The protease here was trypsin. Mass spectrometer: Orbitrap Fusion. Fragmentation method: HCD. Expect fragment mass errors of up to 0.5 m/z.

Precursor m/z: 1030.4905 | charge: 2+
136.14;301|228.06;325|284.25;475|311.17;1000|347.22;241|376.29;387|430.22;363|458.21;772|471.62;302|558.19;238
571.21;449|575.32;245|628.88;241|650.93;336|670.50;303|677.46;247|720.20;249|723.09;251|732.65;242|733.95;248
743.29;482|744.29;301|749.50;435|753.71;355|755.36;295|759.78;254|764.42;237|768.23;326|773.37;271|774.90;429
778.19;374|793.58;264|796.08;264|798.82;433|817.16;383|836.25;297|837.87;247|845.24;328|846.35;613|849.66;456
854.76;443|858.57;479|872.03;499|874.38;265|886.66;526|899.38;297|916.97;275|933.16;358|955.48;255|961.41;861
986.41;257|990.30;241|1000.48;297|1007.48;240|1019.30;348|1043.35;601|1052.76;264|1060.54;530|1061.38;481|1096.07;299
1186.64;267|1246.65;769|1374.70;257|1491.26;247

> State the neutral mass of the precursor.
2058.966 Da, where the mass equals 2 times (m/z − 1.00728).

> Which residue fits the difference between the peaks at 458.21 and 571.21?
Peak-to-peak difference 113.00; matches leucine or isoleucine (L/I), residue mass 113.08.

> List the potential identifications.
- [-17.0265]-QQAFIDGAWVDADNGQTIK (99%)

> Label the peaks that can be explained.
b3 311.17 | b4 458.21 | b5 571.21 | b7 743.29 | b7 13C 744.29 | y8 846.35 | y9 961.41 | b9 1000.48 | y10 1060.54 | y11 1246.65 | y13 1374.70

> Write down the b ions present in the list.
b3, b4, b5, b7 and b9.

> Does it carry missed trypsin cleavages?
None were missed.

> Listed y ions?
y8, y9, y10, y11 and y13.